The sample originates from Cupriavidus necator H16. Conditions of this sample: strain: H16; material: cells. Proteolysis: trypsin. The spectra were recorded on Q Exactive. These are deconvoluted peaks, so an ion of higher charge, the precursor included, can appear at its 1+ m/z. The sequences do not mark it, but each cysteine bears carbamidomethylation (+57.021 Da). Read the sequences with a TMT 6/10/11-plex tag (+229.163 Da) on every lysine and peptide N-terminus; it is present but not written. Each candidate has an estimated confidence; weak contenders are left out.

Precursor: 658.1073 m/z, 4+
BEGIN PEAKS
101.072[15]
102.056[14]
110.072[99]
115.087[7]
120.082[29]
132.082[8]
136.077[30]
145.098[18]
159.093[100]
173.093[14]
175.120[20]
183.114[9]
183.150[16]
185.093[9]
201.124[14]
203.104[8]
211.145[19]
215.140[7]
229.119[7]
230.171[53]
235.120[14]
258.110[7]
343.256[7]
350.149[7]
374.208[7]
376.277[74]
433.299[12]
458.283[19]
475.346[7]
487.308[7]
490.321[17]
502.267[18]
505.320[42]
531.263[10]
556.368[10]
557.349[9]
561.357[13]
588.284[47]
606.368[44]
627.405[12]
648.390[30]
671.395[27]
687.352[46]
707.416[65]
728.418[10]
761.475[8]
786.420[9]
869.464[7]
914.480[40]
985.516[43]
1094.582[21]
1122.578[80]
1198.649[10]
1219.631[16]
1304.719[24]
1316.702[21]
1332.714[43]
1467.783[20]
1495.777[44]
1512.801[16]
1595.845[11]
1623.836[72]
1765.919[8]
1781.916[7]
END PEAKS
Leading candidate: IDVNGADAHPLYQWLTTEK - 0.99
Modified residues: only the fixed ones
Molecular formula: C114[13C]8H187N27[15N]2O35
Calculated mass: 2628.3953 Da
Species: Cupriavidus necator
Observed mass: 2628.400 Da
Residues the ladder does not order: A6-D7, W14-L15
What each peak is: 376.277 = y1 | 505.320 = y2 | 606.368 = y3 | 707.416 = y4 | 343.256 = b1 | 458.283 = b2 | 557.349 = b3 | 671.395 = b4 | 728.418 = b5 | 914.480 = b7 | 985.516 = b8 | 1122.578 = b9 | 1219.631 = b10 | 1332.714 = b11 | 1495.777 = b12 | 1623.836 = b13 | 487.308 = y2-18 | 1094.582 = a9 | 1304.719 = a11 | 1467.783 = a12 | 1595.845 = a13 | 183.150 = PL-28 internal | 185.093 = TT-18 internal | 203.104 = TT internal | 211.145 = PL internal | 215.140 = LT internal | 235.120 = HP internal | 258.110 = ADA internal | 374.208 = PLY internal | 502.267 = PLYQ internal | 101.072 = imm. Q | 102.056 = imm. E | 110.072 = imm. H | 136.077 = imm. Y | 159.093 = imm. W | 230.171 = tag ion